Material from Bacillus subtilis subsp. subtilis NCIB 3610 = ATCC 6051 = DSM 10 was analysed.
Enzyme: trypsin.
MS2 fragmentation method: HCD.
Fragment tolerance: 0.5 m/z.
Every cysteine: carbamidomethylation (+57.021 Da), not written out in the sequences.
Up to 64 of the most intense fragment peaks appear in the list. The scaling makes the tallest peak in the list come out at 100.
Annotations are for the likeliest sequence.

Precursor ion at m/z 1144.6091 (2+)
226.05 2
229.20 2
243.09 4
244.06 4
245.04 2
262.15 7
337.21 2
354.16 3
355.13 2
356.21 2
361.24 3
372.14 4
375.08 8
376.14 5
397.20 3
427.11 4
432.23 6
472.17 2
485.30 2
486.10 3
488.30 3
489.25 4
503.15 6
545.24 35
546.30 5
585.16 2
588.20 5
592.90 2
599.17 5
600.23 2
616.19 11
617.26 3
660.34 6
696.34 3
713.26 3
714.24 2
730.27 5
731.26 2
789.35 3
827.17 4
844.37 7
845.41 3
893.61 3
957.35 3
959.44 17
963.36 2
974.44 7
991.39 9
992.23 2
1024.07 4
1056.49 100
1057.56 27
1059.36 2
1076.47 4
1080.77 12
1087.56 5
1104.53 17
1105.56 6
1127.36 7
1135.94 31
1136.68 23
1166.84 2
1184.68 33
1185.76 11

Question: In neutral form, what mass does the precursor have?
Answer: By the relation M = (m/z − 1.00728) × 2, M is 2287.204 Da.

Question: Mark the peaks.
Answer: 226.05 b(2)-NH3; 243.09 b(2); 244.06 y(2)-H2O; 262.15 y(2); 354.16 b(3)-H2O; 361.24 y(3); 372.14 b(3); 432.23 y(4); 486.10 b(4)-NH3; 503.15 b(4); 545.24 y(5); 546.30 y(5) isotope; 588.20 a(5); 592.90 y(11)++; 599.17 b(5)-NH3; 600.23 b(5)-NH3 isotope; 616.19 b(5); 617.26 b(5) isotope; 660.34 y(6); 713.26 b(6)-NH3; 714.24 b(6)-NH3 isotope; 730.27 b(6); 731.26 b(6) isotope; 789.35 y(7); 844.37 b(7); 845.41 b(7) isotope; 959.44 y(9); 963.36 a(8); 974.44 b(8)-NH3; 991.39 b(8); 992.23 b(8) isotope; 1056.49 y(10); 1057.56 y(10) isotope; 1076.47 a(9); 1080.77 y(19)++; 1087.56 b(9)-NH3; 1104.53 b(9); 1105.56 b(9) isotope; 1135.94 parent-H2O++; 1184.68 y(11); 1185.76 y(11) isotope

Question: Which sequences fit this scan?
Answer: KNEMINNFIKPGLEDLAVSR
Probability correct: 0.99

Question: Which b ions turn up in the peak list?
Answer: b2, b3, b4, b5, b6, b7, b8 and b9.

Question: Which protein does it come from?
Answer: Methionine--tRNA ligase (metG, P37465), residues 201 to 220.

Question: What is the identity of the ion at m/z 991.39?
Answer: The peak at m/z 991.39 comes from b(8), that is, the first 8 residues (KNEMINNF), charge 1+.

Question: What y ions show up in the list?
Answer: y2, y3, y4, y5, y6, y7, y9, y10, y11 and y19.